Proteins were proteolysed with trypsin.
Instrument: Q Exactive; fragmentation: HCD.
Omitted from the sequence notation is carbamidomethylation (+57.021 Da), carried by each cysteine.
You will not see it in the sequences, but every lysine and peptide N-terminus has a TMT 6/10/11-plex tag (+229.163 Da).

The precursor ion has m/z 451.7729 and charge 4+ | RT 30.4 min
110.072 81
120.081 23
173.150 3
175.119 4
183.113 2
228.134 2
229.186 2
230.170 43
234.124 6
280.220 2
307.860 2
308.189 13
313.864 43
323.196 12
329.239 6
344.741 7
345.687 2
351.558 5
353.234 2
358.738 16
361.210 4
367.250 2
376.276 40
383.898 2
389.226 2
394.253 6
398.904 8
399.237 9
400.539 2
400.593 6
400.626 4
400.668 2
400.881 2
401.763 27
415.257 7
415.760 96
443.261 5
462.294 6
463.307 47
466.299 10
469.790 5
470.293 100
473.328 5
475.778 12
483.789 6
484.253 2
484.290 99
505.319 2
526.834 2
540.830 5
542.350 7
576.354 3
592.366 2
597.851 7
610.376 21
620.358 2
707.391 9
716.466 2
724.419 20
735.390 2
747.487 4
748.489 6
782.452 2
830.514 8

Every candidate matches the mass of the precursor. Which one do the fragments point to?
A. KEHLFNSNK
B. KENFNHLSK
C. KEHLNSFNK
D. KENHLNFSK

(D)
Matched b and y ions per candidate: 3 for A, 6 for B, 5 for C and 13 for D.

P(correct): 99%
Assigned peaks:
- 376.276: y1
- 463.307: y2
- 610.376: y3
- 724.419: y4
- 716.466: b2
- 358.738: b2 2+
- 830.514: b3
- 415.760: b3 2+
- 484.290: b4 2+
- 323.196: b4 3+
- 540.830: b5 2+
- 597.851: b6 2+
- 398.904: b6 3+
- 592.366: y3-H2O
- 707.391: y4-NH3
- 475.778: b4-NH3 2+
- 228.134: internal LN
- 110.072: imm H
- 120.081: imm F
- 230.170: intact tag
- 399.237: b6 3+ isotope